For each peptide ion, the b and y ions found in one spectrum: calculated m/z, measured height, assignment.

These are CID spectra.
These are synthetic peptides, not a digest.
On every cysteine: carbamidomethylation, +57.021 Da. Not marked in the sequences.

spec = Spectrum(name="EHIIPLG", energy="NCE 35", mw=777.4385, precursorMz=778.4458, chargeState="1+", peak_list=[(267.109,16,"b2"),(286.176,6,"y3"),(380.193,76,"b3"),(399.260,8,"y4"),(493.277,100,"b4"),(512.344,1,"y5"),(590.330,3,"b5"),(649.403,2,"y6"),(703.414,13,"b6")])

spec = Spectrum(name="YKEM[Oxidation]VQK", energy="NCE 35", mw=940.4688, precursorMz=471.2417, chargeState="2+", peak_list=[(147.113,8,"y1"),(275.171,11,"y2"),(292.166,24,"b2"),(374.240,6,"y3"),(389.710,26,"y6++"),(398.189,3,"b6++"),(421.208,10,"b3"),(521.275,12,"y4"),(568.244,5,"b4"),(650.318,100,"y5"),(667.312,6,"b5"),(778.413,10,"y6"),(795.371,19,"b6")])

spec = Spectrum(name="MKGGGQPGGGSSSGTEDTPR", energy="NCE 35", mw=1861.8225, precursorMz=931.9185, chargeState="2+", peak_list=[(373.219,14,"y3"),(374.186,3,"b4"),(431.207,1,"b5"),(488.246,4,"y4"),(559.266,16,"b6"),(617.289,2,"y5"),(652.789,15,"y14++"),(656.318,1,"b7"),(713.340,2,"b8"),(718.337,2,"y6"),(770.361,3,"b9"),(775.358,5,"y7"),(802.351,4,"y18++"),(827.383,2,"b10"),(862.390,5,"y8"),(866.398,8,"y19++"),(914.415,11,"b11"),(949.422,5,"y9"),(1001.447,2,"b12"),(1036.454,5,"y10"),(1088.479,2,"b13"),(1093.476,7,"y11"),(1150.497,8,"y12"),(1207.519,7,"y13"),(1304.571,100,"y14"),(1375.591,3,"b16"),(1432.630,1,"y15"),(1489.651,3,"y16"),(1490.618,23,"b17"),(1546.673,2,"y17"),(1591.665,3,"b18"),(1603.694,7,"y18")])

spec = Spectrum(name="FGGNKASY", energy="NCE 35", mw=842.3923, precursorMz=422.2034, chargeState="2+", peak_list=[(182.081,65,"y1"),(205.097,34,"b2"),(262.119,5,"b3"),(269.113,46,"y2"),(331.666,9,"b7++"),(340.150,5,"y3"),(348.669,1,"y7++"),(376.162,5,"b4"),(468.245,6,"y4"),(504.257,14,"b5"),(575.294,42,"b6"),(582.288,6,"y5"),(639.310,67,"y6"),(662.326,100,"b7"),(696.331,55,"y7")])

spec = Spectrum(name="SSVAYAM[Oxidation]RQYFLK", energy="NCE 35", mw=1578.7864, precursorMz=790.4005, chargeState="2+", peak_list=[(407.265,33,"y3"),(570.329,33,"y4"),(587.271,67,"b10++"),(653.834,33,"y10++"),(660.806,33,"b11++"),(703.368,33,"y11++"),(726.313,67,"b7"),(746.884,33,"y12++"),(1010.472,33,"b9"),(1072.561,67,"y8"),(1173.536,100,"b10"),(1320.604,100,"b11"),(1433.688,100,"b12")])

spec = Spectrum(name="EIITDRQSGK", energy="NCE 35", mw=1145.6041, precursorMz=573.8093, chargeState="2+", peak_list=[(204.134,5,"y2"),(243.134,20,"b2"),(288.167,5,"y5++"),(291.166,7,"y3"),(345.680,2,"y6++"),(356.218,6,"b3"),(396.204,16,"y7++"),(419.225,4,"y4"),(452.746,100,"y8++"),(457.266,2,"b4"),(472.246,1,"b8++"),(500.757,3,"b9++"),(509.288,40,"y9++"),(690.353,16,"y6"),(728.394,5,"b6"),(791.401,60,"y7"),(856.452,7,"b7"),(904.485,41,"y8"),(943.484,8,"b8"),(1000.506,15,"b9")])

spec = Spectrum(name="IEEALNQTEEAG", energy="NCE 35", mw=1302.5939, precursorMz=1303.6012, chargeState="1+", peak_list=[(556.298,1,"b5"),(634.268,3,"y6"),(670.341,4,"b6"),(748.311,6,"y7"),(798.399,11,"b7"),(861.395,4,"y8"),(899.447,12,"b8"),(932.432,3,"y9"),(1028.490,21,"b9"),(1061.475,5,"y10"),(1157.532,49,"b10"),(1228.569,100,"b11")])

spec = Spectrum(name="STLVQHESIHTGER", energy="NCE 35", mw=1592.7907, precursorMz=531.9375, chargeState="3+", peak_list=[(175.119,3,"y1"),(189.087,7,"b2"),(300.148,16,"y5++"),(302.171,11,"b3"),(356.690,1,"y6++"),(361.183,10,"y3"),(398.203,2,"b7++"),(400.206,11,"y7++"),(401.239,10,"b4"),(441.719,1,"b8++"),(462.231,29,"y4"),(464.728,8,"y8++"),(566.791,13,"b10++"),(597.286,31,"y10++"),(599.290,20,"y5"),(617.315,7,"b11++"),(646.821,100,"y11++"),(666.357,4,"b6"),(703.363,98,"y12++"),(710.347,10,"b13++"),(712.374,3,"y6"),(753.887,4,"y13++"),(795.400,6,"b7"),(799.406,11,"y7"),(882.432,3,"b8"),(928.448,7,"y8"),(995.516,6,"b9"),(1065.507,3,"y9")])

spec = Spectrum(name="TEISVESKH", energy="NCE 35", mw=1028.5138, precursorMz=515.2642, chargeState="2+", peak_list=[(156.077,17,"y1"),(231.098,93,"b2"),(284.172,4,"y2"),(300.161,4,"y5++"),(343.677,2,"y6++"),(344.182,18,"b3"),(371.204,13,"y3"),(400.219,100,"y7++"),(431.214,11,"b4"),(437.729,2,"b8++"),(464.740,10,"y8++"),(500.246,31,"y4"),(530.282,4,"b5"),(599.315,21,"y5"),(659.325,4,"b6"),(686.347,95,"y6"),(746.357,4,"b7"),(799.431,90,"y7"),(874.452,11,"b8"),(928.473,1,"y8")])

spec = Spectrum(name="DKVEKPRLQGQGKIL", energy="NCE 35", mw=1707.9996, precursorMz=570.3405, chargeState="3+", peak_list=[(244.129,4,"b2"),(245.186,7,"y2"),(308.195,1,"y6++"),(343.198,5,"b3"),(472.240,4,"b4"),(483.790,8,"b8++"),(506.817,1,"y9++"),(547.819,2,"b9++"),(555.343,27,"y10++"),(558.361,11,"y5"),(600.335,3,"b5"),(619.391,7,"y11++"),(640.359,6,"b11++"),(668.870,11,"b12++"),(683.912,28,"y12++"),(733.446,100,"y13++"),(789.460,11,"b14++")])

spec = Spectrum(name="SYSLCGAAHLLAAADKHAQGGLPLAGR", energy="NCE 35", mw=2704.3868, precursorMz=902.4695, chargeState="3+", peak_list=[(303.178,6,"y3"),(313.703,2,"y6++"),(338.135,12,"b3"),(342.214,2,"y7++"),(416.262,3,"y4"),(451.219,2,"b4"),(470.272,2,"y10++"),(474.206,2,"b9++"),(513.314,26,"y5"),(538.802,78,"y11++"),(587.290,8,"b11++"),(602.849,100,"y12++"),(611.249,5,"b5"),(622.808,7,"b12++"),(626.398,15,"y6"),(658.327,3,"b13++"),(660.363,7,"y13++"),(668.271,2,"b6"),(683.420,20,"y7"),(693.845,10,"b14++"),(695.881,18,"y14++"),(731.400,22,"y15++"),(739.308,5,"b7"),(740.441,45,"y8"),(751.359,6,"b15++"),(766.918,47,"y16++"),(810.345,7,"b8"),(815.406,14,"b16++"),(823.460,27,"y17++"),(868.500,53,"y9"),(880.002,60,"y18++"),(883.936,40,"b17++"),(919.454,30,"b18++"),(939.537,75,"y10"),(947.404,20,"b9"),(948.532,83,"y19++"),(983.484,25,"b19++"),(984.050,77,"y20++"),(1011.994,11,"b20++"),(1019.569,17,"y21++"),(1040.505,19,"b21++"),(1048.080,42,"y22++"),(1060.488,24,"b10"),(1076.596,42,"y11"),(1097.047,28,"b22++"),(1128.095,99,"y23++"),(1145.573,11,"b23++"),(1173.572,25,"b11"),(1184.637,32,"y24++"),(1202.115,20,"b24++"),(1204.691,26,"y12"),(1228.153,49,"y25++"),(1237.634,11,"b25++"),(1244.609,23,"b12"),(1266.145,10,"b26++"),(1309.685,3,"y26++"),(1315.646,10,"b13"),(1319.718,1,"y13"),(1386.683,7,"b14"),(1390.755,6,"y14"),(1461.792,3,"y15"),(1501.710,38,"b15"),(1532.829,2,"y16"),(1629.805,15,"b16")])

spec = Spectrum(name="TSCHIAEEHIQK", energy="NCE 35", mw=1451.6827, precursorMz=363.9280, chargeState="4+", peak_list=[(189.087,4,"b2"),(263.161,1,"y4++"),(323.178,7,"y8+++"),(327.682,9,"y5++"),(335.652,3,"b6++"),(349.118,61,"b3"),(355.819,28,"b9+++"),(368.865,1,"y9+++"),(388.255,3,"y3"),(392.203,1,"y6++"),(400.174,1,"b7++"),(422.208,66,"y10+++"),(427.722,8,"y7++"),(436.200,3,"b11+++"),(451.219,100,"y11+++"),(464.695,2,"b8++"),(484.264,6,"y8++"),(486.177,3,"b4"),(552.793,6,"y9++")])

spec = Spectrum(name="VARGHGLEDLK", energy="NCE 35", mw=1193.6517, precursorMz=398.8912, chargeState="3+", peak_list=[(147.113,2,"y1"),(260.197,28,"y2"),(261.151,6,"b5++"),(289.662,1,"b6++"),(346.204,4,"b7++"),(410.725,2,"b8++"),(468.238,100,"b9++"),(504.266,1,"y4"),(521.294,2,"b5"),(524.780,2,"b10++"),(548.299,2,"y10++"),(674.372,2,"y6")])